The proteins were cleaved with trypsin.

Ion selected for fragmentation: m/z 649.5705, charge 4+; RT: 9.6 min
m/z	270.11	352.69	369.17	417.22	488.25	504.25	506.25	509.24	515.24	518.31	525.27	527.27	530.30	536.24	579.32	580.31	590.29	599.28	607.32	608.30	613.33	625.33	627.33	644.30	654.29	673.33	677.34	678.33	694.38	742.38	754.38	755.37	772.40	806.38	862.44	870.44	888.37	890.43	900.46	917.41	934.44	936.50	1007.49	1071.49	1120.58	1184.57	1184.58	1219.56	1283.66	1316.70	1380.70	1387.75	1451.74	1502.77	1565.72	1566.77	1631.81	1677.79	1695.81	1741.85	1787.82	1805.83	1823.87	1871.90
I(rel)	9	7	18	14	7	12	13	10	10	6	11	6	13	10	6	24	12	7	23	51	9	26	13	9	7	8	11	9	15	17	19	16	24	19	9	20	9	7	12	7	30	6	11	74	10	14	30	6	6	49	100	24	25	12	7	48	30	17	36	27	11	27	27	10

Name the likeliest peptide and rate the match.
QKPDGVFQEDAPVIHQEM[+15.9949]IGGQR [99%]

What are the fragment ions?
417.22 y4
530.30 y5
677.34 y6
806.38 y7
934.44 y8
1071.49 y9
1184.58 y10
1283.66 y11
1380.70 y12
1451.74 y13
1566.77 y14
1695.81 y15
1823.87 y16
625.33 b6
772.40 b7
900.46 b8
742.38 y7-CH4SO
870.44 y8-CH4SO
917.41 y8-NH3
1007.49 y9-CH4SO
1120.58 y10-CH4SO
1316.70 y12-CH4SO
1387.75 y13-CH4SO
1502.77 y14-CH4SO
1631.81 y15-CH4SO
1677.79 y15-H2O
509.24 b5-NH3
607.32 b6-H2O
608.30 b6-NH3
754.38 b7-H2O
755.37 b7-NH3
506.25 b9-H2O²⁺
599.28 b11-H2O²⁺
644.30 internal PDGVFQ

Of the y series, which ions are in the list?
y4, y5, y6, y7, y8, y9, y10, y11, y12, y13, y14, y15 and y16.